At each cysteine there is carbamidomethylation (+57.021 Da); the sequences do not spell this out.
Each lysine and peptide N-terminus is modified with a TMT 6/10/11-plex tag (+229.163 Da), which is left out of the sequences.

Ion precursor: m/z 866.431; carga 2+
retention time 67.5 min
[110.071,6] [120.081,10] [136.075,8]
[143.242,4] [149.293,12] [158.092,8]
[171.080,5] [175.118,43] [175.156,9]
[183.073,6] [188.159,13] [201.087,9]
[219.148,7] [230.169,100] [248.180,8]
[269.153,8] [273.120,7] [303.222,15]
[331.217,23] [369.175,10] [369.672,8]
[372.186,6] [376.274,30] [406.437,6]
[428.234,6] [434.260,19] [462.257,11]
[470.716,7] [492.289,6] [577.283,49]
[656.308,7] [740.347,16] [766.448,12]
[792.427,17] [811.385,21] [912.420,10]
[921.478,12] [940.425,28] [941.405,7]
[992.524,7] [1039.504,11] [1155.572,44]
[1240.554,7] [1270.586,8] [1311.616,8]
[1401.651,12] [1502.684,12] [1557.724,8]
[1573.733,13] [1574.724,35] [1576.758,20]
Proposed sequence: TMDYAEVSNAFVR, probability 0.99
Molecular formula: C73[13C]4H119N18[15N]O24S; Matched intensity: 66%; Bonds covered: 10 of 12; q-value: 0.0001; From protein: DNA-directed RNA polymerase III subunit RPC3 (Polr3c, Q9D483); Protein positions: 138-150; Organism: Mus musculus; Measured neutral mass: 1730.847 Da; Order taken from the database: S8-N9, F11-V12
Fragment annotation: imm F (120.08); imm Y (136.08); y1-NH3 (158.09); y1 (175.12); int AE (201.09); cleaved tag (230.17); int SNA (273.12); a1 (303.22); b1 (331.22); int VSNA (372.19); a2 (434.26); b2 (462.26); y4 (492.29); b3 (577.28); b4 (740.35); y7 (792.43); b5 (811.39); y8 (921.48); b6 (940.43); y9 (992.52); b7 (1039.50); y10 (1155.57); b9 (1240.55); y11 (1270.59); b10 (1311.62); y12 (1401.65); b12 (1557.72)

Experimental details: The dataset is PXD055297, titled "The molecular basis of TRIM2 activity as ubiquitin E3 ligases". Species in the dataset: Homo sapiens and Mus musculus. Protease for the digest: trypsin. Ions fragmented via HCD.